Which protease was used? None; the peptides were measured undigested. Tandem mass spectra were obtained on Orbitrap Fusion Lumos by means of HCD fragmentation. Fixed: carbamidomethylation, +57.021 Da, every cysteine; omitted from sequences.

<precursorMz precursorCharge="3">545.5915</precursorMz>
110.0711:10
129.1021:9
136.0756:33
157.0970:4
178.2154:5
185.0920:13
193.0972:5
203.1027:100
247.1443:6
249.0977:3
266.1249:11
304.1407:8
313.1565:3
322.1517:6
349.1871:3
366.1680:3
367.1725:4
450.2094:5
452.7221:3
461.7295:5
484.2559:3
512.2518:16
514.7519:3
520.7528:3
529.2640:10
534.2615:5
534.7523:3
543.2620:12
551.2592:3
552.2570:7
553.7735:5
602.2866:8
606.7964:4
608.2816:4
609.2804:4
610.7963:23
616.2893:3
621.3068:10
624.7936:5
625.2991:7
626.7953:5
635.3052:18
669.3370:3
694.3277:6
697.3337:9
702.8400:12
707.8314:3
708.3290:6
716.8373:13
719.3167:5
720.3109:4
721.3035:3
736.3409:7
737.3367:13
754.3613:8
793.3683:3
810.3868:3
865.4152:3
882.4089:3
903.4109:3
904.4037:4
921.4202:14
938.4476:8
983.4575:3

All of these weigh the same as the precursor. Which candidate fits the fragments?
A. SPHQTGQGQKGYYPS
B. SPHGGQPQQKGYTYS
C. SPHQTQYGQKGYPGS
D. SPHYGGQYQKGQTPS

(A)
b and y ions matched: 13 for A, 2 for B, 6 for C and 5 for D.

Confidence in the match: 0.99
What each peak is: 203.1027 is y2+; 136.0756 is immonium Y; 635.3052 is b12++; 512.2518 is internal-KGYY; 921.4202 is b9+; 716.8373 is b13++; 185.0920 is b2+; 266.1249 is internal-HQ; 110.0711 is immonium H; 304.1407 is b3-H2O+; 736.3409 is b7+; 322.1517 is b3+; 708.3290 is b13-NH3++; 553.7735 is b11++; 450.2094 is b4+; 626.7953 is b12-NH3++; 719.3167 is b7-NH3+; 367.1725 is internal-HQT; 157.0970 is a2+; 904.4037 is b9-NH3+; 608.2816 is b6+; 551.2592 is b5+; 793.3683 is b8+; 366.1680 is y3+; 707.8314 is b13-H2O++; 882.4089 is y8-NH3+; 903.4109 is b9-H2O+; 349.1871 is internal-KGY